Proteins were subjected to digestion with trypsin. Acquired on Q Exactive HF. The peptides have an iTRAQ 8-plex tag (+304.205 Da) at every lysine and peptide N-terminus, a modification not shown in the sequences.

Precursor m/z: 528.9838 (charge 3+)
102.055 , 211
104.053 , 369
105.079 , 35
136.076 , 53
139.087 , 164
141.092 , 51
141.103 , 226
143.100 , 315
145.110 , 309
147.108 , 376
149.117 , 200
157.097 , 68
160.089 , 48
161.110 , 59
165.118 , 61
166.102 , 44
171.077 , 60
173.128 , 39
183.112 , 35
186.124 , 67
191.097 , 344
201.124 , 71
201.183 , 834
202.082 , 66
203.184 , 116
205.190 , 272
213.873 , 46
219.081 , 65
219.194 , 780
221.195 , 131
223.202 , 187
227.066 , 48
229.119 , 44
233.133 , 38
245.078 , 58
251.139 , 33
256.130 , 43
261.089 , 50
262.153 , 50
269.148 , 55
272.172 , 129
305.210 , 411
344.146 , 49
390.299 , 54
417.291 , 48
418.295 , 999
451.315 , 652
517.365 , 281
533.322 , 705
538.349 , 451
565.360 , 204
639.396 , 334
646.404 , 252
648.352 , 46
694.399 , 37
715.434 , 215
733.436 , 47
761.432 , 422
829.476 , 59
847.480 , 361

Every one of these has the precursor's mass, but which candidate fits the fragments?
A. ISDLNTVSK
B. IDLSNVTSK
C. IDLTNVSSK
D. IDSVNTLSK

B (IDLSNVTSK). How many b and y ions match? 5 for A, 8 for B, 5 for C and 4 for D.

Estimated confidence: 99%
Peaks accounted for: 305.210 tag ion | 390.299 a1 | 418.295 b1 | 451.315 y1 | 533.322 b2 | 538.349 y2 | 639.396 y3 | 646.404 b3 | 715.434 b4-H2O | 733.436 b4 | 829.476 b5-H2O | 847.480 b5